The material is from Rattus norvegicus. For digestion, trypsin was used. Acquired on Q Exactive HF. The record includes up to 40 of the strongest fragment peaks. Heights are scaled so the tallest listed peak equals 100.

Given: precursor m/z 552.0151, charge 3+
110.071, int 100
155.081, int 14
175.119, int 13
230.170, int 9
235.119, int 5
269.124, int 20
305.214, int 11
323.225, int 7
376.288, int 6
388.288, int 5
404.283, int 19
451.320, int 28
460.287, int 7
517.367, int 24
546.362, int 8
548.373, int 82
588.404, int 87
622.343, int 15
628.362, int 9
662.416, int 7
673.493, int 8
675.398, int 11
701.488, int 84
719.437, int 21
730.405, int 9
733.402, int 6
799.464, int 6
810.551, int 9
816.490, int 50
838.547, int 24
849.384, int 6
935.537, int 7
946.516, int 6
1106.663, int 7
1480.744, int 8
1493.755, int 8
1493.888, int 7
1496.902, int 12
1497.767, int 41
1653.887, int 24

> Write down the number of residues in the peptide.
Peptide length = 10 residues.

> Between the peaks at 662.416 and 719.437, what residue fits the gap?
Here the gap is 57.021, a match for glycine (G) with its residue mass of 57.021.

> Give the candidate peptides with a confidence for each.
{"(tmtpro)-VLAIHPGNPK(tmtpro)": "99%"}

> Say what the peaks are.
110.071 is immonium H; 155.081 is internal-PG; 235.119 is internal-HP; 269.124 is internal-PGN; 305.214 is cleaved tag; 376.288 is a1; 404.283 is b1; 451.320 is y1; 517.367 is b2; 548.373 is y2; 588.404 is b3; 662.416 is y3; 673.493 is a4; 701.488 is b4; 719.437 is y4; 799.464 is y5-NH3; 810.551 is a5; 816.490 is y5; 838.547 is b5; 1106.663 is b8

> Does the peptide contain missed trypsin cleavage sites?
No site was missed.

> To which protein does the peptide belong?
Excitatory amino acid transporter 2 (Slc1a2, P31596), residues 139 to 148; it is shared, with other genes numbering 3.

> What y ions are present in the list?
y1, y2, y3, y4 and y5.

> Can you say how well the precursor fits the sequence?
Error in ppm: +0.7 (calculated m/z 552.0147).